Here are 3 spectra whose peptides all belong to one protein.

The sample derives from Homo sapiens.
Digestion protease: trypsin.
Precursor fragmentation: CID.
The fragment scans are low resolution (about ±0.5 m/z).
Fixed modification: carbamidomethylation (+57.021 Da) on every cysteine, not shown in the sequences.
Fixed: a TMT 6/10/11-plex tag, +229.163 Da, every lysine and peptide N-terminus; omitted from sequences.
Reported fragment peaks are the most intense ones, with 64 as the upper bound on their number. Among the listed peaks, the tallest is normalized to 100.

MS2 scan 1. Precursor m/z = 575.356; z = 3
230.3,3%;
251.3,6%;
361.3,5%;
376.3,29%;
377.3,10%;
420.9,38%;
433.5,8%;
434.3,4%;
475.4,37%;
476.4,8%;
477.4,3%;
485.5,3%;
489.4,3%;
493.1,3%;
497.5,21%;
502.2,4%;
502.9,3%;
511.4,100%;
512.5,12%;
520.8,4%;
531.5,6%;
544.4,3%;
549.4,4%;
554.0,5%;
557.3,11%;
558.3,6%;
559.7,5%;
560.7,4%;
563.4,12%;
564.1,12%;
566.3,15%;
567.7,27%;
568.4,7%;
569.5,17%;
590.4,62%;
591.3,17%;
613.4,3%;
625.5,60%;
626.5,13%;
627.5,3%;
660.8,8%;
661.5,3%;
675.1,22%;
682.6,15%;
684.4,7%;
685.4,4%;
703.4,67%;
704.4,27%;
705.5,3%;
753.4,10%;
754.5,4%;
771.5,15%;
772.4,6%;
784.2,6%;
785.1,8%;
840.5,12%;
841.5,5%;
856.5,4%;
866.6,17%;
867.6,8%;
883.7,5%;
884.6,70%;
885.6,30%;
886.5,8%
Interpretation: MPLLSLHLDVK
Estimated probability: 0.99
Peak annotations:
ion	m/z
b1	361.3
y1	376.3
y1 13C	377.3
y5^2	420.9
y2	475.4
y2 13C	476.4
b7^2	511.4
y7^2	520.8
b8^2	567.7
prec-H2O^3	569.5
y3	590.4
y3 13C	591.3
b9^2	625.5
b10^2	675.1
y10^2	682.6
b4	684.4
y4	703.4
y4 13C	704.4
b5-H2O	753.4
b5-H2O 13C	754.5
b5	771.5
b5 13C	772.4
y5	840.5
y5 13C	841.5
b6-H2O	866.6
b6-H2O 13C	867.6
b6	884.6
b6 13C	885.6

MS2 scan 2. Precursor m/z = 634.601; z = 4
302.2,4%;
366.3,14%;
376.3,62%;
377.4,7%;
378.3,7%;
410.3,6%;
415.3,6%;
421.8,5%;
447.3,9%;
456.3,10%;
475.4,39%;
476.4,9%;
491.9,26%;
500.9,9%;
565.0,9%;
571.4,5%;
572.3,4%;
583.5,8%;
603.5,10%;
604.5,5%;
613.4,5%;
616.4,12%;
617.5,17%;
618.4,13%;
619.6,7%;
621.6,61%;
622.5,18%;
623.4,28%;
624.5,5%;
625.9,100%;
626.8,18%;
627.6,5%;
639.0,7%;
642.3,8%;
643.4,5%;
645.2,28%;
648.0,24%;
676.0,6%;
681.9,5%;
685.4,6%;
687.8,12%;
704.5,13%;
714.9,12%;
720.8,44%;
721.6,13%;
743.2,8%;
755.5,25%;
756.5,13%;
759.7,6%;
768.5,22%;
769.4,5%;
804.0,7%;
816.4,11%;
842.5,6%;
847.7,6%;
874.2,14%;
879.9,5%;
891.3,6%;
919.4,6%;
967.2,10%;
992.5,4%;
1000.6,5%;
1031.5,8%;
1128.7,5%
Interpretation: EIVAISSAQLQDFDWQVK
Estimated probability: 0.99
Peak annotations:
ion	m/z
y3^2	302.2
y1	376.3
y1 13C	377.4
y2	475.4
y2 13C	476.4
b9^2	565.0
b3	571.4
y3	603.5
b10^2	621.6
b4	642.3
b4 13C	643.4
y8^2	648.0
b11^2	685.4
y9^2	704.5
b12^2	743.2
b5	755.5
b5 13C	756.5
y10^2	768.5
y11^2	804.0
b13^2	816.4
b6	842.5
y12^2	847.7
b14^2	874.2
y13^2	891.3
b15^2	967.2
b8	1000.6
b9	1128.7

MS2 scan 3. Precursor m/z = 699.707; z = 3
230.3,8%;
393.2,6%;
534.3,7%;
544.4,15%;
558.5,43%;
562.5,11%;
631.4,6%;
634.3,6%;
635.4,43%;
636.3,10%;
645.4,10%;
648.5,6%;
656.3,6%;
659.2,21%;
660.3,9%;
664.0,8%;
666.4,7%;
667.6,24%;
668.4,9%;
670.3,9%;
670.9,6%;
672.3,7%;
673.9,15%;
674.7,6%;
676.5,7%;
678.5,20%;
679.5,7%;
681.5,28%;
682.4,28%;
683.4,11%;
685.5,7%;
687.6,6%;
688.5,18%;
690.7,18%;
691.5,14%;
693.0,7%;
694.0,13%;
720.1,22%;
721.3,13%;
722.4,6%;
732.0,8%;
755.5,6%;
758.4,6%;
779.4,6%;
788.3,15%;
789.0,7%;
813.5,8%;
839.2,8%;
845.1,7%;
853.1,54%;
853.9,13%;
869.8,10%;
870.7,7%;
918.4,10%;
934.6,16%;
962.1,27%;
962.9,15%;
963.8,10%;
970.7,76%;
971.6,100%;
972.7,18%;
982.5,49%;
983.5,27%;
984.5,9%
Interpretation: ENGEVKPYSIEMSR
Estimated probability: 0.99
Peak annotations:
ion	m/z
y3	393.2
b6^2	558.5
a4	631.4
y5	635.4
y5 13C	636.3
b4	659.2
b4 13C	660.3
y9^2	670.3
b8^2	688.5
prec-H2O^3	694.0
y10^2	720.1
b9^2	732.0
b5	758.4
b11^2	853.1
b12^2	918.4
b13^2	962.1
y8	982.5
y8 13C	983.5

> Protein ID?
COMM domain-containing protein 8 (COMMD8, Q9NX08).

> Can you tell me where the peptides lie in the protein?
EIVAISSAQLQDFDWQVK (108-125), MPLLSLHLDVK (138-148), ENGEVKPYSIEMSR (149-162).

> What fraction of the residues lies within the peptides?
Of 183 residues, they cover 43 (23%).